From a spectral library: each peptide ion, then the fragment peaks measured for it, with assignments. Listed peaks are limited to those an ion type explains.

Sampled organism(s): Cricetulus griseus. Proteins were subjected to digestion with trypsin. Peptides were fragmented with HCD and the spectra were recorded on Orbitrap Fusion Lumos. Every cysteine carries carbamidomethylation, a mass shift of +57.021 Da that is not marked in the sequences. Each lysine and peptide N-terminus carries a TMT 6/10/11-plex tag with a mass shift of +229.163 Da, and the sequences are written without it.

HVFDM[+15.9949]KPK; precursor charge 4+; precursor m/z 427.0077
728.393  7 "b(4)"
473.328  34 "y(2)"
466.297  23 "b(2)"
455.318  3 "y(2)-H2O"
438.302  5 "a(2)"
415.797  5 "y(3)^2"
376.276  35 "y(1)"
367.230  60 "b(1)"
364.701  8 "b(4)^2"
339.235  14 "a(1)"
237.168  5 "y(2)^2"
233.653  3 "b(2)^2"
230.170  100 "tag ion"
184.118  5 "b(1)^2"
120.081  34 "immonium F"
Match confidence: secure

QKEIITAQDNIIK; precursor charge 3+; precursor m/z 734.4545
1486.870  4 "y(11)"
1485.869  4 "b(9)"
1244.743  6 "y(9)"
1242.784  5 "b(7)"
1171.747  10 "b(6)"
1131.658  15 "y(8)"
1070.698  17 "b(5)"
1030.610  13 "y(7)"
959.573  13 "y(6)"
957.615  22 "b(4)"
942.548  9 "y(6)-NH3"
929.619  8 "a(4)"
844.530  25 "b(3)"
831.515  26 "y(5)"
816.535  5 "a(3)"
800.960  25 "b(10)^2+i"
800.460  21 "b(10)^2"
791.948  6 "b(10)-NH3^2"
743.439  44 "b(9)^2"
728.781  8 "precursor-NH3^3"
716.488  35 "y(4)"
715.487  6 "b(2)"
699.461  5 "y(4)-NH3"
685.925  12 "b(8)^2"
621.896  20 "b(7)^2"
612.890  7 "b(7)-H2O^2"
602.445  22 "y(3)"
586.377  45 "b(6)^2"
577.372  21 "b(6)-H2O^2"
535.853  51 "b(5)^2"
489.361  78 "y(2)"
479.311  74 "b(4)^2"
422.768  100 "b(3)^2"
376.276  84 "y(1)"
358.248  4 "b(2)^2"
358.230  9 "b(1)"
358.137  4 "int(QDN)"
330.235  5 "a(1)"
244.093  4 "int(QD)"
230.170  69 "tag ion"
230.077  5 "int(DN)"
Match confidence: secure

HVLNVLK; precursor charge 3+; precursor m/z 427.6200
702.471  7 "y(4)"
693.424  24 "b(4)"
685.445  2 "y(4)-NH3"
665.430  3 "a(4)"
588.429  9 "y(3)"
579.382  16 "b(3)"
551.388  2 "a(3)"
489.360  52 "y(2)"
471.349  1 "y(2)-H2O"
466.297  66 "b(2)"
438.303  10 "a(2)"
376.276  59 "y(1)"
367.230  100 "b(1)"
359.250  2 "y(1)-NH3"
347.217  9 "b(4)^2"
339.235  15 "a(1)"
290.195  4 "b(3)^2"
233.653  5 "b(2)^2"
230.170  42 "tag ion"
228.134  4 "int(LN)"
214.119  2 "int(NV)"
213.160  1 "int(VL)"
186.124  7 "int(NV-CO)"
185.165  2 "int(VL-CO)"
184.118  6 "b(1)^2"
Match confidence: secure

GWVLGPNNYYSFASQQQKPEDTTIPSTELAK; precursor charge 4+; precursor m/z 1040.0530
1698.847  4 "b(13)"
1630.874  6 "y(13)"
1480.740  6 "b(11)"
1462.732  6 "b(11)-H2O"
1393.709  10 "b(10)"
1289.751  3 "y(10)"
1264.160  10 "b(18)^2"
1230.648  18 "b(9)"
1202.652  5 "a(9)"
1087.656  5 "y(8)"
1067.583  25 "b(8)"
994.569  4 "y(14)^2"
974.572  100 "y(7)"
956.561  6 "y(7)-H2O"
953.540  10 "b(7)"
877.519  13 "y(6)"
790.487  14 "y(5)"
742.445  41 "b(5)"
699.386  4 "int(KPED)"
689.440  13 "y(4)"
685.423  60 "b(4)"
657.429  4 "a(4)"
614.382  5 "int(QQK)"
572.340  43 "b(3)"
560.397  28 "y(3)"
544.344  8 "a(3)"
487.790  6 "y(7)^2"
486.325  4 "int(QK)"
473.271  22 "b(2)"
447.313  40 "y(2)"
445.276  6 "a(2)"
415.182  7 "int(PSTE)"
383.168  4 "int(GPNN)"
376.276  31 "y(1)"
342.130  7 "int(PED)"
326.146  4 "int(PNN)"
287.192  5 "b(1)"
230.170  54 "tag ion"
227.103  5 "int(PE)"
212.103  3 "int(PN)"
185.092  5 "int(PS)"
167.081  4 "int(PS-H2O)"
157.097  3 "int(PS-CO)"
136.076  16 "immonium Y"
120.081  8 "immonium F"
Match confidence: secure